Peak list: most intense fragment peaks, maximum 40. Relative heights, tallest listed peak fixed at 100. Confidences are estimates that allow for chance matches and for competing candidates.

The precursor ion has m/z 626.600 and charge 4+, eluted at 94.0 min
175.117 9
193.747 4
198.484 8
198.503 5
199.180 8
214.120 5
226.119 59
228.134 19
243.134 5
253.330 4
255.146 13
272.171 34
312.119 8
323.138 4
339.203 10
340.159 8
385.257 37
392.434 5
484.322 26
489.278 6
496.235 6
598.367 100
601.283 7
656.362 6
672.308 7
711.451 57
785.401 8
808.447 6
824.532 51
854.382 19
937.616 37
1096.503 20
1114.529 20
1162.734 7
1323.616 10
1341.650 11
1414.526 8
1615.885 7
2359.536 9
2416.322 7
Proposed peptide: EAELAKDDIEINPQLLINVLPR
Estimated probability: 0.90
Also possible: none close
Modified residues: none; Formula: C111H187N29O36; Bonds covered: 10 of 21; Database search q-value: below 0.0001; Protein's organism: Sordaria macrospora; Observed mass: 2502.371 Da
Fragment ions:
ion	m/z
y1	175.12
y2	272.17
y3	385.26
y4	484.32
y5	598.37
y6	711.45
y7	824.53
y8	937.62
y10	1162.73
b10	1114.53
b12	1341.65
y2-17	255.15
b3-18	312.12
b5-18	496.24
b8-18	854.38
b10-18	1096.50
internal-NV	214.12
internal-PQ	226.12
internal-IN	228.13
internal-EL	243.13
internal-PQL	339.20
internal-NPQ	340.16

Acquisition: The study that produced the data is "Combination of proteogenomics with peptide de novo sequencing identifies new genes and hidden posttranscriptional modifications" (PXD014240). Sample: Sordaria macrospora. Sample details: strain: R19027 (wild type); genotype: wild type; genome: PRJNA391581; material: mycelium; time: 7 days; medium: BMM liquid medium; method: trypsin digestion, pH 8. Proteins were proteolysed with trypsin.